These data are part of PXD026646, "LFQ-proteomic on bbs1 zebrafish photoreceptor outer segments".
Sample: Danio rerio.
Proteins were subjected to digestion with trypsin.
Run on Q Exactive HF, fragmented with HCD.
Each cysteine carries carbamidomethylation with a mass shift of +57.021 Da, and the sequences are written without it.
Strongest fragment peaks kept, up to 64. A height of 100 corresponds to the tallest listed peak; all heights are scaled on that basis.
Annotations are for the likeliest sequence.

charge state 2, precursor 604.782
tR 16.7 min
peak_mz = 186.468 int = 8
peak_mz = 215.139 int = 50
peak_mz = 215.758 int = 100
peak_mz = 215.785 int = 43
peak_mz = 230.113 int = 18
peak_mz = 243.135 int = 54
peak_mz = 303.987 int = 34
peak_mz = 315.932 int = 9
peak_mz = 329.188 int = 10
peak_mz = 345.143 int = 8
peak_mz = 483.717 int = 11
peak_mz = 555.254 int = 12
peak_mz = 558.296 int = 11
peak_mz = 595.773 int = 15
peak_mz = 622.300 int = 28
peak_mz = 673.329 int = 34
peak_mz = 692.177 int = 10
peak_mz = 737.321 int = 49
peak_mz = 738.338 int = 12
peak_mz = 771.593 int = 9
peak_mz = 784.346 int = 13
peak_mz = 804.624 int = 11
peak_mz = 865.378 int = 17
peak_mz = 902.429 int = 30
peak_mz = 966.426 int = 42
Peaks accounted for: y5 622.300; y6 +D 737.321; y7 +Q 865.378; y8 +T 966.426; y8 2+ 483.717; b2 +IE 243.135; y5-CH4SO 558.296; y8-CH4SO 902.429; a2 215.139; prec-H2O 2+ 595.773; internal TQ 230.113
Interpretation: IETQDTQAM[Oxidation]R
ID confidence: 90%
Elemental formula: C47H81N15O20S | Calculated mass: 1207.5503 Da | Cleavages seen: 4 of 9 | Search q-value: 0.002 | Taxon: Danio rerio | Observed mass: 1207.549 Da | Order not shown by the fragments: I1-E2, T6-R10